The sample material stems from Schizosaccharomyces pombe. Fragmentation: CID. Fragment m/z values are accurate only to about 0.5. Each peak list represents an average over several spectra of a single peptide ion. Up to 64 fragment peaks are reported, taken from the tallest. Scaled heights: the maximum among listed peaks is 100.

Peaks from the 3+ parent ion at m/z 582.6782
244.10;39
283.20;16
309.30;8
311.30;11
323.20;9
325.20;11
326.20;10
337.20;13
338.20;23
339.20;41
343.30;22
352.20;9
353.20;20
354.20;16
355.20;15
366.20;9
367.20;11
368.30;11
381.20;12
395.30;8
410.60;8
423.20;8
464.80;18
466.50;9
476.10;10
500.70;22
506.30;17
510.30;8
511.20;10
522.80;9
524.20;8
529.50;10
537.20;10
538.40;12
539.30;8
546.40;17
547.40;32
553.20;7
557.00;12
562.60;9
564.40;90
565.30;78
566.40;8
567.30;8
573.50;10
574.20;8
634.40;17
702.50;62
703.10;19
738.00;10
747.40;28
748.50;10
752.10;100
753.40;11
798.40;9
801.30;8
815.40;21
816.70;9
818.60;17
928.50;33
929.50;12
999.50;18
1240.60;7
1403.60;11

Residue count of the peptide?
Number of residues: 15.

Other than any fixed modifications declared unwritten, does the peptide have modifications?
No reportable modification.

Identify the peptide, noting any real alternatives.
VFNDLLLLAIQYVPK - secure, 99%

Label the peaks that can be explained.
  244.10 y2
  325.20 y3-H2O
  343.30 y3
  464.80 b8++
  466.50 y8++
  476.10 b4
  500.70 b9++
  506.30 y4
  522.80 y9++
  557.00 b10++
  634.40 y5
  702.50 b12++ or b6
  747.40 y6
  748.50 y6 isotope
  752.10 b13++
  801.30 y7-NH3
  815.40 b7
  818.60 y7
  928.50 b8
  929.50 b8 isotope
  999.50 b9
  1240.60 b11
  1403.60 b12

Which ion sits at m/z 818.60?
m/z 818.60 corresponds to y7, i.e. the last 7 residues (AIQYVPK), charge 1+.